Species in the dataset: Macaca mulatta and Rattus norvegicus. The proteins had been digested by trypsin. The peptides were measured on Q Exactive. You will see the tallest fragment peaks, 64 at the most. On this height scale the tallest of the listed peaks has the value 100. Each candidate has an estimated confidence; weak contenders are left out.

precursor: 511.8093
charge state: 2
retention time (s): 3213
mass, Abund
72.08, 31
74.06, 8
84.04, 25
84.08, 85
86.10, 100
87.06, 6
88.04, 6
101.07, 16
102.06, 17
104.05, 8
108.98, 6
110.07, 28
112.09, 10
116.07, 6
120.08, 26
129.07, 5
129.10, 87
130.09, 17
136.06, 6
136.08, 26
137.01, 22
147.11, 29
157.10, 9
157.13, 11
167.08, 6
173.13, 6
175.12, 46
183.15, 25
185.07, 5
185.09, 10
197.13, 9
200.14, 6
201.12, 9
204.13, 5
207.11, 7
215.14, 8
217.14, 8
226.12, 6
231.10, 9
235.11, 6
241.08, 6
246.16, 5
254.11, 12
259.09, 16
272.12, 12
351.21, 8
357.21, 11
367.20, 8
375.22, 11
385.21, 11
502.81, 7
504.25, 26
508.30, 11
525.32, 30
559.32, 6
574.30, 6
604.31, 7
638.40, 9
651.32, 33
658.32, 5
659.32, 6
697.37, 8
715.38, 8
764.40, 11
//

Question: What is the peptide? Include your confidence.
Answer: PSSILPPRR [near certain, 98%]

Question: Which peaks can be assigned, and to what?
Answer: y1 175.12, y4 525.32, y5 638.40, b2 185.09, b3 272.12, b4 385.21, y4-17 508.30, b2-18 167.08, b3-18 254.11, b4-18 367.20, a2 157.10, a4 357.21, internal PPR 351.21, L/I immonium 86.10, R-17 immonium 112.09